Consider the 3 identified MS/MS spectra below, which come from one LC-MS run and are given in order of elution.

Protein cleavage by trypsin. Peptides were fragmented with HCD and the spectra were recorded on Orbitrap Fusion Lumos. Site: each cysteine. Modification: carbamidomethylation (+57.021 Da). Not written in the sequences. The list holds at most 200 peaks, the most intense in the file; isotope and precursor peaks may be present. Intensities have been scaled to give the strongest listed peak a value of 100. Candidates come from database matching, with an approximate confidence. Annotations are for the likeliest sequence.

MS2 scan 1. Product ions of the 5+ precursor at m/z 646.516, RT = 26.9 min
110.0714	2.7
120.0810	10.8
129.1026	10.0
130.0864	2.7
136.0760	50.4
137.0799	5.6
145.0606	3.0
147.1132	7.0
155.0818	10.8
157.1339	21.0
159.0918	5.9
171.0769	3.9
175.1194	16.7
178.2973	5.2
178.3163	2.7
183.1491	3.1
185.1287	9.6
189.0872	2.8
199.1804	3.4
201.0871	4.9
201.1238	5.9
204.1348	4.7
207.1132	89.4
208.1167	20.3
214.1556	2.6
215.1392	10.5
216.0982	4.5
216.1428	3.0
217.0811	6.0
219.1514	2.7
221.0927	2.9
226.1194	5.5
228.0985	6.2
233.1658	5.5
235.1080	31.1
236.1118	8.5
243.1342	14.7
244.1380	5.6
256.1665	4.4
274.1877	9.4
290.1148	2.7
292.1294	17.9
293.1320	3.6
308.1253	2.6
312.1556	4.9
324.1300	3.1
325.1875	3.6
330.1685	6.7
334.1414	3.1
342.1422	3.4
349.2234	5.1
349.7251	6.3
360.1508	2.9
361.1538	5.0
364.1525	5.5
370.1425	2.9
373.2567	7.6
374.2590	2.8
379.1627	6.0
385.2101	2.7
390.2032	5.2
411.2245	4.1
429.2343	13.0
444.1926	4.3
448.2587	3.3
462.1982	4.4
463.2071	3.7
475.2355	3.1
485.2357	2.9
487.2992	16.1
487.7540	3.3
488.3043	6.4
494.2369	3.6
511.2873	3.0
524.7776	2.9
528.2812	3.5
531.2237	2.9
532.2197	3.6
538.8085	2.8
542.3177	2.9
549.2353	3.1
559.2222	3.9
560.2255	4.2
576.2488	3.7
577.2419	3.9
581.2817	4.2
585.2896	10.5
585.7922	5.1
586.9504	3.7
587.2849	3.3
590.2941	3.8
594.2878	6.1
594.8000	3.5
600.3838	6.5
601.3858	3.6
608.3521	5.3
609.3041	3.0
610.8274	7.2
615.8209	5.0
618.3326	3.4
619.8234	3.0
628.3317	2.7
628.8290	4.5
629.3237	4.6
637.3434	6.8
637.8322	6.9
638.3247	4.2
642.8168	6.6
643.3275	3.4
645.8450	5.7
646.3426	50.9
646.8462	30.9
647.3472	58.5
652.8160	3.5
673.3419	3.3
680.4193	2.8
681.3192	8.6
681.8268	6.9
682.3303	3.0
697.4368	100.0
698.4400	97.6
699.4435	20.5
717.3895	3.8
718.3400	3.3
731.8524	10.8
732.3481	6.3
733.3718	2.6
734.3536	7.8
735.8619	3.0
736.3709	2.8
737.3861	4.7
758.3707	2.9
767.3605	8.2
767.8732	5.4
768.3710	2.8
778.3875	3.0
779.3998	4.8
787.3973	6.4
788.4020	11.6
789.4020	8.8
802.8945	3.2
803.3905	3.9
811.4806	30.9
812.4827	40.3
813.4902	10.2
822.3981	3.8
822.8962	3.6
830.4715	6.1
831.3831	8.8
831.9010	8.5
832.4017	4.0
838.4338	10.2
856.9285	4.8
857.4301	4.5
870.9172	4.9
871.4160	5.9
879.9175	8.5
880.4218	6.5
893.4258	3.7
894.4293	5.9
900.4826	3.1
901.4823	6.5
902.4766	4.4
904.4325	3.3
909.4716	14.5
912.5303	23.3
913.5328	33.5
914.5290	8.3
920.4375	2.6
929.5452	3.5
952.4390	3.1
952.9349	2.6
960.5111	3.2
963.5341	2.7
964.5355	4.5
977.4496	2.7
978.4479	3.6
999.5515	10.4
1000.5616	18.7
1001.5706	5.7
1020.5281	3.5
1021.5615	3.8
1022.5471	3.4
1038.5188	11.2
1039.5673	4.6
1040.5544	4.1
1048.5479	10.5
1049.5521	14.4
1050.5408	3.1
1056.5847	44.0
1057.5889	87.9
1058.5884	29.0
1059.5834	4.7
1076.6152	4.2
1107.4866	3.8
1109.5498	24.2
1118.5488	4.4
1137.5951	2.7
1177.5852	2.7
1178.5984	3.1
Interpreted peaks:
ion	m/z
y1 +R	175.1194
y6	590.2941
y9++ +IRD	487.7540
y12++ +GGE	609.3041
y13++ +S	652.8160
y14++ +G	681.3192
y15++ +T	731.8524
y16++ +A	767.3605
y17++ +A	802.8945
y18++ +G	831.3831
y19++ +P	879.9175
y19+++	586.9504
b3 +VET	330.1685
b9++	494.2369
b11++ +IS	594.2878
b12++ +P	642.8168
b13++ +W	735.8619
y16-H2O++	758.3707
y18-H2O++	822.3981
y19-H2O++	870.9172
y19-NH3++	871.4160
b3-H2O	312.1556
b9-H2O++	485.2357
b11-H2O++	585.2896
a2	201.1238
imm. H	110.0714
imm. W	159.0918
b11-H2O++ isotope	585.7922
y19+++ isotope	587.2849
y14++ isotope	681.8268
y14++ 2nd isotope	682.3303
y15++ isotope	732.3481
y17++ isotope	803.3905
y18-H2O++ isotope	822.8962
y19++ isotope	880.4218
Shortlist:
#1 VETHNHPTAISPWPGAATGSGGEIRDEGATGR, probable
Theoretical neutral mass: 3227.5344 Da
Cleavages seen: 15 of 31
Probable co-eluting peptide: AYGSTNPINVVR, charge 2, m/z 645.84; its peaks: b2 235.1080, y2 274.1877, b3 292.1294, y3 373.2567, y4 487.2992, y5 600.3838, y6 697.4368, y9 999.5515

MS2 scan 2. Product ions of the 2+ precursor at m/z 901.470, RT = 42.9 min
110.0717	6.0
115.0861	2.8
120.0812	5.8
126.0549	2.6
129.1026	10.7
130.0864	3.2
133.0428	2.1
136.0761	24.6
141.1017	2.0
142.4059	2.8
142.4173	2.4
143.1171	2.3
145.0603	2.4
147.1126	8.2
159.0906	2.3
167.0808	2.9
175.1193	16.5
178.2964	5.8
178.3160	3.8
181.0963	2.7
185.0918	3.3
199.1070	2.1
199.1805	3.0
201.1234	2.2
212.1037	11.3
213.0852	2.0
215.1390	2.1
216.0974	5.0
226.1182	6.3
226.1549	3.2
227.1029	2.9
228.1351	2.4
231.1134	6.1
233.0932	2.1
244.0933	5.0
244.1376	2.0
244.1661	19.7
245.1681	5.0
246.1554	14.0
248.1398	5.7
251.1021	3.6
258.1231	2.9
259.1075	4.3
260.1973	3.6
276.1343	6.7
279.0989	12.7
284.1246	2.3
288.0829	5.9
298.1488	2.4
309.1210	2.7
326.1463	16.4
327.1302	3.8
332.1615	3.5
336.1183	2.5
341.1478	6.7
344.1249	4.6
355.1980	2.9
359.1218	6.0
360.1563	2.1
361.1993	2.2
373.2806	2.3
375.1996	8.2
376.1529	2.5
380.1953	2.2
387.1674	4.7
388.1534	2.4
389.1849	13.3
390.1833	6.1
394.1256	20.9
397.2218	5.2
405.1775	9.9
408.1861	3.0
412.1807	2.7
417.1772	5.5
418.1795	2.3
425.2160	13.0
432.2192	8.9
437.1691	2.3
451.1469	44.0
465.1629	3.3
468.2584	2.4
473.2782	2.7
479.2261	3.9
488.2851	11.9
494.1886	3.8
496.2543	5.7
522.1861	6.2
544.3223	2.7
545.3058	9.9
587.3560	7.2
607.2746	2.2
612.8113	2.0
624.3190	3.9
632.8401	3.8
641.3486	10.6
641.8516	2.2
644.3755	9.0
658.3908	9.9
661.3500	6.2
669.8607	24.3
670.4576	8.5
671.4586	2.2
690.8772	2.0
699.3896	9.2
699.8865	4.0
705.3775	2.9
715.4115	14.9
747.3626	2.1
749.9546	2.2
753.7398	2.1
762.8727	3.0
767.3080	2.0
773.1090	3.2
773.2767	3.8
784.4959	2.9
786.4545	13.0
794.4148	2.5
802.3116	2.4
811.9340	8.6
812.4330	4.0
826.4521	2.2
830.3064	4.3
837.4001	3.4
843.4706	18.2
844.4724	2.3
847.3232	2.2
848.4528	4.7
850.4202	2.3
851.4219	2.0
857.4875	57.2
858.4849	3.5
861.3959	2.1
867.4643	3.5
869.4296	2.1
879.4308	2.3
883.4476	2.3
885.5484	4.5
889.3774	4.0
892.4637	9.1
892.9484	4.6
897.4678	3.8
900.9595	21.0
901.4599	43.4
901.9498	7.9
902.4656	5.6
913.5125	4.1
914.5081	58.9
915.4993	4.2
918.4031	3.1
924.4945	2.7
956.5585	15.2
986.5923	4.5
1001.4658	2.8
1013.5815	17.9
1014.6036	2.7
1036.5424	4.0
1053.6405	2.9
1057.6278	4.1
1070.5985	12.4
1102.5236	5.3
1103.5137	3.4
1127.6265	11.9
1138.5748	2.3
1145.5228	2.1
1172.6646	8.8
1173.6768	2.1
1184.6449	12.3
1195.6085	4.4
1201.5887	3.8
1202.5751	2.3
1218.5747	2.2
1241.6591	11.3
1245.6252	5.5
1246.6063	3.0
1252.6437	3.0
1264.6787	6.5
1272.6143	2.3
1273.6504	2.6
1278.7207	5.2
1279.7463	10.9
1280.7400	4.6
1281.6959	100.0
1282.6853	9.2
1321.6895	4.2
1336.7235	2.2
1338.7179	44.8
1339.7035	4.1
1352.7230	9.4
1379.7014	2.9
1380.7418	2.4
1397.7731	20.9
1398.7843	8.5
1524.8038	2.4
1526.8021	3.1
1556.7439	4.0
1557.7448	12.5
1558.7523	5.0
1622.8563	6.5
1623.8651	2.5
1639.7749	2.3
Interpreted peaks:
ion	m/z
y1 +K	147.1126
y2 +L	260.1973
y3 +I	373.2806
y6 +PSL	670.4576
y7 +N	784.4959
y8 +T	885.5484
y9 +T	986.5923
y10 +A	1057.6278
y11 +D	1172.6646
y13 +PQ	1397.7731
y13++	699.3896
y14 +E	1526.8021
b2 +QF	276.1343
b3 +E	405.1775
y1-H2O	129.1026
y1-NH3	130.0864
y13-NH3	1380.7418
y13-NH3++	690.8772
b2-H2O	258.1231
b2-NH3	259.1075
b3-H2O	387.1674
b3-NH3	388.1534
a2	248.1398
p-H2O++	892.4637
p-NH3++	892.9484
imm. F	120.0812
y6 isotope	671.4586
y13++ isotope	699.8865
y11 isotope	1173.6768
y13 isotope	1398.7843
Shortlist:
#1 QFEPQDATTNPSLILK, probable
Theoretical neutral mass: 1800.9258 Da
Cleavages seen: 11 of 15

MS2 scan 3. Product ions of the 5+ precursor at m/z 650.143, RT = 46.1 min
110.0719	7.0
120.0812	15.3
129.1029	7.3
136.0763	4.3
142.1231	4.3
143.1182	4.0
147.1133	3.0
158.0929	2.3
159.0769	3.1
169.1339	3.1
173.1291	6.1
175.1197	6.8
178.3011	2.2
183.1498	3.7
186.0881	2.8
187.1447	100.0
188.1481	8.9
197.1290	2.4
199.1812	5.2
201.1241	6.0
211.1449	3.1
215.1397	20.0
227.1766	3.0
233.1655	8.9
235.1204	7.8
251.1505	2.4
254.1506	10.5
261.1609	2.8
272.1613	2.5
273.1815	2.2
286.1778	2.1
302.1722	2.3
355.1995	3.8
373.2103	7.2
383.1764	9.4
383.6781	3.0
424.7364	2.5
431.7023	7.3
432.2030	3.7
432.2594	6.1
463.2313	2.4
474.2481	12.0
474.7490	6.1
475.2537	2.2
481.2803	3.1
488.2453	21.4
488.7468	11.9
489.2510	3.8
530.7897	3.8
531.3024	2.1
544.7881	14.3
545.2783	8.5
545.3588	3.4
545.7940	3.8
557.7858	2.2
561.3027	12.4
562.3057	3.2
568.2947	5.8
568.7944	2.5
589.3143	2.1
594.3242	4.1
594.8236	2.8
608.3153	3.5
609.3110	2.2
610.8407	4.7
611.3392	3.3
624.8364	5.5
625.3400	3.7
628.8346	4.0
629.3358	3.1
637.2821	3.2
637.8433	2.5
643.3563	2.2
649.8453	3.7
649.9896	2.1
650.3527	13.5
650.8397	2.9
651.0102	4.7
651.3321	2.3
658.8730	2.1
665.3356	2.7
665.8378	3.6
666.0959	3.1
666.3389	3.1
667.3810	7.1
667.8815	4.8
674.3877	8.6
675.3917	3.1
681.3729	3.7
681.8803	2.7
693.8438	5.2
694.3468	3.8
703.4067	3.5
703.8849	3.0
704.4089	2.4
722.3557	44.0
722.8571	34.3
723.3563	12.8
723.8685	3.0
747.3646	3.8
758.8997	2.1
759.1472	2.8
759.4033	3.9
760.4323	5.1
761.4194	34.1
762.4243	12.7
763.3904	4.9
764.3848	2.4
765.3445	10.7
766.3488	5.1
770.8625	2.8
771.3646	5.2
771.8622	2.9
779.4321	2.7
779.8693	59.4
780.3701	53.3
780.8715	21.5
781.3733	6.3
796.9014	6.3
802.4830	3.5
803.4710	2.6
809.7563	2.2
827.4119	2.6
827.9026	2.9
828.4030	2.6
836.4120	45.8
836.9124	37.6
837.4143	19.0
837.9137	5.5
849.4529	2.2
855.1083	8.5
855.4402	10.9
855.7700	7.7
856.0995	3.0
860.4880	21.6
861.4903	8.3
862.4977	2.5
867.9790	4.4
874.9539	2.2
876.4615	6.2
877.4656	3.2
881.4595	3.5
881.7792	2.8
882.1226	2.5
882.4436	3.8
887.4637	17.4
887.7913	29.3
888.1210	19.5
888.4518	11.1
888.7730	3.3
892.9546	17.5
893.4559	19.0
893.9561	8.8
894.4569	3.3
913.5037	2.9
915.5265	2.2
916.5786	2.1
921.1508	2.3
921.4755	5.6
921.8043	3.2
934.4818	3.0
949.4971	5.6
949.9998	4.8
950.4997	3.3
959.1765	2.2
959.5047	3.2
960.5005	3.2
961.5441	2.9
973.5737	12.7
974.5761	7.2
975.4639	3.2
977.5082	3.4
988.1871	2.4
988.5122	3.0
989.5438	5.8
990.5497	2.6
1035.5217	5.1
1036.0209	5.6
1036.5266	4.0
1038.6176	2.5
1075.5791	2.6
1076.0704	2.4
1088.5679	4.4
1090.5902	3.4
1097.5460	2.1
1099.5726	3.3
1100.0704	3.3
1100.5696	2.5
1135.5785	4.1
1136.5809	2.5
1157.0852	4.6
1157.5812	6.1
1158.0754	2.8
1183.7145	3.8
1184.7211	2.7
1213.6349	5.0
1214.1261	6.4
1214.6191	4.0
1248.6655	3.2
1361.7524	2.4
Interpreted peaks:
ion	m/z
y1 +R	175.1197
y4 +TIR	545.3588
y4++	273.1815
y8++	557.7858
y9++ +T	608.3153
y10++ +N	665.3356
y11++ +G	693.8438
y12++ +G	722.3557
y13++ +D	779.8693
y14++ +I	836.4120
y15++ +L	892.9546
y16++ +I	949.4971
y18++ +GD	1035.5217
y19++ +K	1099.5726
y20++ +D	1157.0852
y21++ +L	1213.6349
y22+++ +H	855.1083
y23+++ +P	887.4637
b2 +TI	215.1397
b3 +A	286.1778
b4 +S	373.2103
y1-NH3	158.0929
y5-NH3	643.3563
y7-NH3	934.4818
y8-NH3	1097.5460
y13-H2O++	770.8625
y13-NH3++	771.3646
y14-H2O++	827.4119
y14-NH3++	827.9026
b2-H2O	197.1290
b4-H2O	355.1995
b15-H2O++	779.4321
a2	187.1447
AS internal	159.0769
SL-CO internal	173.1291
IL-CO internal	199.1812
SL internal	201.1241
IL internal	227.1766
PH internal	235.1204
HL internal	251.1505
IAS-H2O internal	254.1506
IAS internal	272.1613
SLT internal	302.1722
PHLD internal	463.2313
imm. H	110.0719
imm. Y	136.0763
a2 isotope	188.1481
y10++ isotope	665.8378
y10++ 2nd isotope	666.3389
y11++ isotope	694.3468
y12++ isotope	722.8571
y12++ 2nd isotope	723.3563
y13-NH3++ isotope	771.8622
y13++ isotope	780.3701
y13++ 2nd isotope	780.8715
y13++ 3rd isotope	781.3733
y14-NH3++ isotope	828.4030
y14++ isotope	836.9124
y14++ 2nd isotope	837.4143
y14++ 3rd isotope	837.9137
y22+++ isotope	855.4402
y22+++ 2nd isotope	855.7700
y22+++ 3rd isotope	856.0995
y23+++ isotope	887.7913
y23+++ 2nd isotope	888.1210
y23+++ 3rd isotope	888.4518
y15++ isotope	893.4559
y15++ 2nd isotope	893.9561
y15++ 3rd isotope	894.4569
y16++ isotope	949.9998
y16++ 2nd isotope	950.4997
y18++ isotope	1036.0209
y18++ 2nd isotope	1036.5266
y19++ isotope	1100.0704
y19++ 2nd isotope	1100.5696
y20++ isotope	1157.5812
y20++ 2nd isotope	1158.0754
y21++ isotope	1214.1261
y21++ 2nd isotope	1214.6191
Shortlist:
#1 TIASLTPHLDKGDILIDGGNTYYQDTIRR, confident
Theoretical neutral mass: 3245.6681 Da
Cleavages seen: 20 of 28
Probable co-eluting peptide: FSHQHQPLLVSLESLGR, charge 3, m/z 650.02; its peaks: y4 432.2594, y5 561.3027, y6 674.3877, y7 761.4194, b6 765.3445, y8 860.4880, y9 973.5737, b9 1088.5679, y11 1183.7145